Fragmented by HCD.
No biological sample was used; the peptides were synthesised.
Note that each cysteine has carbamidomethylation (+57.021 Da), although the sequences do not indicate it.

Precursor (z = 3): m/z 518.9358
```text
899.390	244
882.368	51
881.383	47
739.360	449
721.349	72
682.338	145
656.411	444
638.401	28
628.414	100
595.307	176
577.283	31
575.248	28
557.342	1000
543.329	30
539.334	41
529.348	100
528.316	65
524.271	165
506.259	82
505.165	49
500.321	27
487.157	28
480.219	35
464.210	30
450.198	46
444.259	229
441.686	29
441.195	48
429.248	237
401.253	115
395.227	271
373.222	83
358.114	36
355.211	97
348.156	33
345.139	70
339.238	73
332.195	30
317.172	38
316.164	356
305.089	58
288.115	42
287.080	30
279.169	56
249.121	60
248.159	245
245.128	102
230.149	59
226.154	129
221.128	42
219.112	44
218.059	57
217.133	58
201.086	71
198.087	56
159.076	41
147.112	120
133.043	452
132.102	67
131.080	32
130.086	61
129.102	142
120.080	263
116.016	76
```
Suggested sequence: KPFALVCGSAEFTK
Confidence: 0.99
Modifications: only the fixed ones; Chemical formula: C71H111N17O20S; Matched intensity: 89%; Observed mass: 1553.786 Da
Peaks accounted for: 147.112 (y1) | 248.159 (y2) | 395.227 (y3) | 524.271 (y4) | 595.307 (y5) | 682.338 (y6) | 739.360 (y7) | 899.390 (y8) | 450.198 (y8++) | 226.154 (b2) | 373.222 (b3) | 444.259 (b4) | 557.342 (b5) | 656.411 (b6) | 129.102 (y1-H2O) | 130.086 (y1-NH3) | 230.149 (y2-H2O) | 506.259 (y4-H2O) | 721.349 (y7-H2O) | 881.383 (y8-H2O) | 882.368 (y8-NH3) | 441.195 (y8-H2O++) | 441.686 (y8-NH3++) | 355.211 (b3-H2O) | 539.334 (b5-H2O) | 638.401 (b6-H2O) | 529.348 (a5) | 628.414 (a6) | 131.080 (SA-CO internal) | 159.076 (SA internal) | 201.086 (AE internal) | 217.133 (PF-CO internal) | 218.059 (CG internal) | 219.112 (FA internal) | 221.128 (FT-CO internal) | 245.128 (PF internal) | 249.121 (FT internal) | 287.080 (CGS-H2O internal) | 305.089 (CGS internal) | 316.164 (PFA internal) | 332.195 (FAL internal) | 345.139 (GSAE internal) | 348.156 (AEF internal) | 429.248 (PFAL internal) | 528.316 (PFALV internal) | 120.080 (F immonium) | 133.043 (C(cam) immonium)